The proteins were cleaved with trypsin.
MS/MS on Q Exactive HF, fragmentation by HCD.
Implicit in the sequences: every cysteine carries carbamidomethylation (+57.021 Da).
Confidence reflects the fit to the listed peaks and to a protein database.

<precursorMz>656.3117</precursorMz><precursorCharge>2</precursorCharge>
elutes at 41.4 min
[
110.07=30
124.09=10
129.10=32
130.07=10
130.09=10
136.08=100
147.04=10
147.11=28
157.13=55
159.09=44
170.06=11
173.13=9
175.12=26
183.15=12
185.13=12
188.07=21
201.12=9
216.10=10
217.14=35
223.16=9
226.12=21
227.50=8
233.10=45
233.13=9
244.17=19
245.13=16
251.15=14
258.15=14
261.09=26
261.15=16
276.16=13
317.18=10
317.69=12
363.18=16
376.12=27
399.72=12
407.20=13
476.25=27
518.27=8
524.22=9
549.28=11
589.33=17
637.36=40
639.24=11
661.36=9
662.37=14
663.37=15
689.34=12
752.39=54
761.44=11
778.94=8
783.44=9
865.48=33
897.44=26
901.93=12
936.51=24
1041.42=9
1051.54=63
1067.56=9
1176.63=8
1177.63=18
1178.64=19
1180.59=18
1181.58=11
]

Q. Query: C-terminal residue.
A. Arginine (R)

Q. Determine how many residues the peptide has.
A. Number of residues: 11.

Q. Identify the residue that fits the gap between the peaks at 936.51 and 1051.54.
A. The gap equals 115.03 and corresponds to aspartate (D), which has a residue mass of 115.03.

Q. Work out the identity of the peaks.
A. {"175.12": "y1", "637.36": "y5", "752.39": "y6", "865.48": "y7", "936.51": "y8", "1051.54": "y9", "261.09": "b2", "376.12": "b3", "233.10": "a2", "136.08": "Y immonium"}

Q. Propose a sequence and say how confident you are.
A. MEDALDSYVIR
Estimated probability: 0.99
Could also be: none found